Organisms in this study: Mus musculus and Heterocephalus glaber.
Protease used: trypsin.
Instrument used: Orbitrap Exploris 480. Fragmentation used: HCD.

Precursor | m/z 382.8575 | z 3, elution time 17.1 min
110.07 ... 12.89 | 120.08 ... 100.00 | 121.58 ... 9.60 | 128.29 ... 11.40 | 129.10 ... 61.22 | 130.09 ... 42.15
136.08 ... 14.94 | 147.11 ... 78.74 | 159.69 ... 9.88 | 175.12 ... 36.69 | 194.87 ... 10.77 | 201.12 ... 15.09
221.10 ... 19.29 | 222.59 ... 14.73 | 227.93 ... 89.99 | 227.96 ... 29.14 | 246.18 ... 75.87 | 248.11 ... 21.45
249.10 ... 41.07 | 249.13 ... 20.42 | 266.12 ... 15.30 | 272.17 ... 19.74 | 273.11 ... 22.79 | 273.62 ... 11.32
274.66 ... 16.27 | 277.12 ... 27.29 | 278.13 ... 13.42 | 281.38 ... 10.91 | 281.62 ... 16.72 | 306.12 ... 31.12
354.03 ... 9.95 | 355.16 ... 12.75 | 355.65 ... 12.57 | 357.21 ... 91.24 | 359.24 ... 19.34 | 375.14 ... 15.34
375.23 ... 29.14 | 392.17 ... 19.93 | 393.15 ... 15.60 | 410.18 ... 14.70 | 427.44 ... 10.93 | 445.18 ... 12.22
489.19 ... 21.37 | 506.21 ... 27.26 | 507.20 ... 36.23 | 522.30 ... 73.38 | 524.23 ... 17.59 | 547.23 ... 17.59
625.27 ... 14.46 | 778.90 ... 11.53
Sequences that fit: {"QHGSNTFEVK": "almost certain"}
PTMs: none
Precursor error: +3.6 ppm
Explained intensity: 63%
Cleavages seen: 7 of 9
Residues the ladder does not order: Q1-H2, G3-S4
Fragment annotation: 120.08 imm F, 357.21 y3-H2O, 147.11 y1, 246.18 y2, 522.30 y4, 129.10 y1-H2O, 130.09 y1-NH3, 249.10 b2-NH3, 507.20 b5-NH3, 306.12 b3-NH3, 375.23 y3, 277.12 internal-FE, 506.21 b5-H2O, 248.11 b2-H2O, 249.13 internal-TF, 392.17 b4-H2O, 524.23 b5, 393.15 b4-NH3, 266.12 b2, 410.18 b4, 625.27 b6, 110.07 imm H